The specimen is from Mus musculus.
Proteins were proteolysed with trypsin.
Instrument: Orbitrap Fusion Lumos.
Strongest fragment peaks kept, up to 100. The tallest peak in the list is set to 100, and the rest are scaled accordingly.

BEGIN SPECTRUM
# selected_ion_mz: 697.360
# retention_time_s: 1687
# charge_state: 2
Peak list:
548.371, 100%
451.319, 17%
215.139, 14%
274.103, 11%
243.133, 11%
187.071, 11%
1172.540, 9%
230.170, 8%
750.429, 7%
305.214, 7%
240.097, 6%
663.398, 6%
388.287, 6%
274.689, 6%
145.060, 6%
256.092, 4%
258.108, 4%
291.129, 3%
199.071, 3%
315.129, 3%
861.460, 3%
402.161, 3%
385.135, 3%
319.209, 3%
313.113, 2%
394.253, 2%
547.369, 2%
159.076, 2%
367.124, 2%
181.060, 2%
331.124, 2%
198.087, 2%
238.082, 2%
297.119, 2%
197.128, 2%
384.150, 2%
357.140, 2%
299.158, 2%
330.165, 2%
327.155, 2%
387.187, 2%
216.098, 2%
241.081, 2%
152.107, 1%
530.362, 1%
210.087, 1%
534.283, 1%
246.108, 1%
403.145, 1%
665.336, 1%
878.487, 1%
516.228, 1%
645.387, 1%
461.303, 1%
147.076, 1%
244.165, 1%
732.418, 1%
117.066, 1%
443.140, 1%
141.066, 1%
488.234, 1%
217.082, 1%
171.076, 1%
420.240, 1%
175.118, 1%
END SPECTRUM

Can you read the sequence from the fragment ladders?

The precursor appears at m/z 697.360 with charge 2+; its neutral mass is 1392.705 Da.

Starting from water plus a proton (19.018), the y series reads from the C-terminus:
y1 451.319: +432.301 = K(+304.21)
y2 548.371: +97.052 = P
y3 663.398: +115.027 = D
y4 750.429: +87.031 = S
y5 878.487: +128.058 = Q
Last y -> MH+ (whole peptide): 515.23 = an unresolved gap

We read the b series from the N-terminus, starting from a proton (1.007):
b2 243.133: +242.126 = a gap, perhaps E + L/I
b3 330.165: +87.032 = S
b4 387.187: +57.022 = G
b5 516.228: +129.041 = E

Combined: [242.126]SGEQSDPK[+304.2071]. These steps give only the mass of each gap.

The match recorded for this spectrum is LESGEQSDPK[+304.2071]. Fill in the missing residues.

LE accounts for the 242.126 gap (calc. 242.127).
Total: 1392.706 Da calculated, 1392.705 Da from the precursor.

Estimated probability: 0.99
Explained peaks: 451.319 -> y1; 548.371 -> y2; 663.398 -> y3; 750.429 -> y4; 878.487 -> y5; 243.133 -> b2; 330.165 -> b3; 387.187 -> b4; 516.228 -> b5; 530.362 -> y2-H2O; 645.387 -> y3-H2O; 732.418 -> y4-H2O; 861.460 -> y5-NH3; 215.139 -> a2; 488.234 -> a5; 117.066 -> internal SG-CO; 145.060 -> internal SG; 159.076 -> internal GE-CO; 187.071 -> internal GE; 198.087 -> internal QS-H2O; 199.071 -> internal ES-H2O; 216.098 -> internal QS; 217.082 -> internal ES; 240.097 -> internal EQ-H2O; 256.092 -> internal ESG-H2O; 258.108 -> internal EQ; 274.103 -> internal ESG; 297.119 -> internal GEQ-H2O; 313.113 -> internal QSD-H2O; 315.129 -> internal GEQ; 331.124 -> internal QSD; 402.161 -> internal SGEQ; 403.145 -> internal ESGE; 305.214 -> tag ion